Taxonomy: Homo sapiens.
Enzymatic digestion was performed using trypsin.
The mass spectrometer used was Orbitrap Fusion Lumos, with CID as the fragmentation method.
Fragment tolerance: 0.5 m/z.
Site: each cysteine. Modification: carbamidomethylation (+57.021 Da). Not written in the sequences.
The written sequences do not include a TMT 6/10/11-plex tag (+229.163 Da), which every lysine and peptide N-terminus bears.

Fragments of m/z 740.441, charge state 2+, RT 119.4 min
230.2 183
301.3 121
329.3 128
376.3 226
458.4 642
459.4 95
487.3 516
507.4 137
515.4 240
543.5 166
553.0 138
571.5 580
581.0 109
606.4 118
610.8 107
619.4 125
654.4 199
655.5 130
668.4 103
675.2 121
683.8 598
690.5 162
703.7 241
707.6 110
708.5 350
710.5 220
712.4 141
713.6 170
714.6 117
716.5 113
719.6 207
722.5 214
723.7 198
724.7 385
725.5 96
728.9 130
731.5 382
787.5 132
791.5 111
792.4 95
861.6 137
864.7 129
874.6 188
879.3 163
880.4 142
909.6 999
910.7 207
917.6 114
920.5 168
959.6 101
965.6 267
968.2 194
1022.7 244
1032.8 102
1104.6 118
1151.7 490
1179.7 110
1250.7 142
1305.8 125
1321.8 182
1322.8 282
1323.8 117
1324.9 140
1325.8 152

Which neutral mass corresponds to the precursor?
The value is 1478.867 Da, the product of (m/z − 1.00728) and 2.

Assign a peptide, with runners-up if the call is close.
VELPPAELVQR
Chance of being right: 99%

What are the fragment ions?
- a1, 301.3
- b1, 329.3
- b2, 458.4
- b2 13C, 459.4
- y4, 515.4
- a3, 543.5
- b3, 571.5
- b4, 668.4
- parent-H2O 2+, 731.5
- y8, 909.6
- y8 13C, 910.7
- b7, 965.6
- y9, 1022.7
- y10, 1151.7
- b10, 1305.8

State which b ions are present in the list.
b1, b2, b3, b4, b7 and b10.

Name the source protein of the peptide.
SURP and G-patch domain-containing protein 1 (SUGP1, Q8IWZ8), residues 394 to 404.